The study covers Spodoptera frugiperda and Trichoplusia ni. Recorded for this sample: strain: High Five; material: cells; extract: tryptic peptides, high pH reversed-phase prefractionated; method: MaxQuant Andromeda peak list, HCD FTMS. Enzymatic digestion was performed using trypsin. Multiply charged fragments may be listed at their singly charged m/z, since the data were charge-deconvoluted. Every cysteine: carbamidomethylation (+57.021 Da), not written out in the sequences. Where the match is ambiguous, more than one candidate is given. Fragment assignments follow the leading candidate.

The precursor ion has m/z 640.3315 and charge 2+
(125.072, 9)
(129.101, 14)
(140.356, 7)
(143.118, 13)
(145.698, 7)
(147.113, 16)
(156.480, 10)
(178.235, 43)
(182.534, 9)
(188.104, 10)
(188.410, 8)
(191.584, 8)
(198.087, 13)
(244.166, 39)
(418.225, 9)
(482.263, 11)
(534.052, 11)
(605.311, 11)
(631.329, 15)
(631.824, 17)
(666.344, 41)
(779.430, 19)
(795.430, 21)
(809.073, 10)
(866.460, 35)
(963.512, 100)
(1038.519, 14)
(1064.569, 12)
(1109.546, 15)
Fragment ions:
mz,ion
147.113,y1+
244.166,y2+
418.225,y4+
666.344,y6+
779.430,y7+
866.460,y8+
963.512,y9+
482.263,y9++
1064.569,y10+
129.101,y1-H2O+
198.087,b2-H2O+
188.104,a2+
631.329,prec-H2O++
First choice: QSTPSIFTSSPK 99%
Modifications: none; Monoisotopic mass: 1278.6456 Da; Explained intensity: 61%; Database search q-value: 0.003; Organism: Trichoplusia ni; Measured neutral mass: 1278.648 Da; Order taken from the database: Q1-S2, F7-T8